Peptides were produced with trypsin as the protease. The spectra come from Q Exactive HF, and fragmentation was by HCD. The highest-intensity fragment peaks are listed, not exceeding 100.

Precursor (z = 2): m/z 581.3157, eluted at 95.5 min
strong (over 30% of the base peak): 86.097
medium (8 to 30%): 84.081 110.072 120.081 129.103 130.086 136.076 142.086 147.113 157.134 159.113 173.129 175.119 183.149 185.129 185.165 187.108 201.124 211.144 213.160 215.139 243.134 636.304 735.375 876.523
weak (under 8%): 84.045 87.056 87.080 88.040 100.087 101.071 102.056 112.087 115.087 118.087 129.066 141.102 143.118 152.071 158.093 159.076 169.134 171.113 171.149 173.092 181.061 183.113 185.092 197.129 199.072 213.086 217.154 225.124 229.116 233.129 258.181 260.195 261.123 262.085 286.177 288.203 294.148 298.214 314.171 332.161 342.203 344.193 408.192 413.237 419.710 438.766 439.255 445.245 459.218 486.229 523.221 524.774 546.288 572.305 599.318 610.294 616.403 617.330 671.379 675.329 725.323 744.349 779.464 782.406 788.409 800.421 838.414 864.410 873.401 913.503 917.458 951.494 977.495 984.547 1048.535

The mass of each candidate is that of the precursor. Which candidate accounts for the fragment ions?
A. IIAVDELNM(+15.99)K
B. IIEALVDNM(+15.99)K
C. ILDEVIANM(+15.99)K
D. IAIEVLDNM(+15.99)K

Answer: D

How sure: firm
Labelled peaks:
ion	m/z
imm E-18	84.045
imm K-17	84.081
imm L/I	86.097
imm N	87.056
imm D	88.040
imm E	102.056
y1-18	129.103
y1-17	130.086
y1	147.113
a2	157.134
b2	185.129
y2	294.148
b3	298.214
int. AIE	314.171
int. IEV	342.203
y3-64	344.193
y3	408.192
y4-64	459.218
y4	523.221
y9^2	524.774
p-18^2	572.305
y5	636.304
y6	735.375
y7-64	800.421
y7	864.410
y8-64	913.503
y8	977.495
y9	1048.535